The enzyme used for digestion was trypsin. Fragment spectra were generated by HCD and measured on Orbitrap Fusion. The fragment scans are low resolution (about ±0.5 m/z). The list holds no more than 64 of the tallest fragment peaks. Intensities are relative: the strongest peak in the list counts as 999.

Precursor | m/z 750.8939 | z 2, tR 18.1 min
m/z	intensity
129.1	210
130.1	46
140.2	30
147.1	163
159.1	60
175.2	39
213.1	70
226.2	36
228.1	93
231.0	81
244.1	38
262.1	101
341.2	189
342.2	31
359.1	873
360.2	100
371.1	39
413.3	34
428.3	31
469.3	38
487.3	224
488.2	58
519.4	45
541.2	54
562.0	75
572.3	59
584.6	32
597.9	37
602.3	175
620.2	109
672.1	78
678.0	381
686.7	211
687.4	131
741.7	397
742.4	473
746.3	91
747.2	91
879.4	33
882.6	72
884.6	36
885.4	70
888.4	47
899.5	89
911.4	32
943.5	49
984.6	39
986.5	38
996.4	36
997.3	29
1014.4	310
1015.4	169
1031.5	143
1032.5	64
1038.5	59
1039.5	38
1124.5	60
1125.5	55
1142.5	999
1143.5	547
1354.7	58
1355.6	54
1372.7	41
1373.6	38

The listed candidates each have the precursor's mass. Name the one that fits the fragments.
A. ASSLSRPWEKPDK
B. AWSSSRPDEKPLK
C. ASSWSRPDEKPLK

The peptide is ASSLSRPWEKPDK (A). b and y ions matched to peaks: 15 for A, 5 for B and 7 for C.

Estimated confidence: 0.99
Fragment ions: {"y9+": 1142.5, "y3+ or b4+": 359.1, "y9+ isotope": 1143.5, "precursor-H2O++": 741.7, "b12++": 678.0, "b9+": 1014.4, "y4+": 487.3, "y1-H2O+": 129.1, "b4-H2O+ or y3-H2O+": 341.2, "b6+": 602.3, "b9+ isotope": 1015.4, "y1+": 147.1, "y2+": 262.1, "b3-H2O+": 228.1, "y7+": 899.5, "b8+": 885.4, "y8-NH3+": 1038.5, "b12+": 1354.7, "y4+ isotope": 488.2, "b12+ isotope": 1355.6, "y4-H2O+": 469.3, "y8-NH3+ isotope": 1039.5, "y2-H2O+": 244.1, "a9+": 986.5, "b9-H2O+": 996.4, "b5-H2O+": 428.3}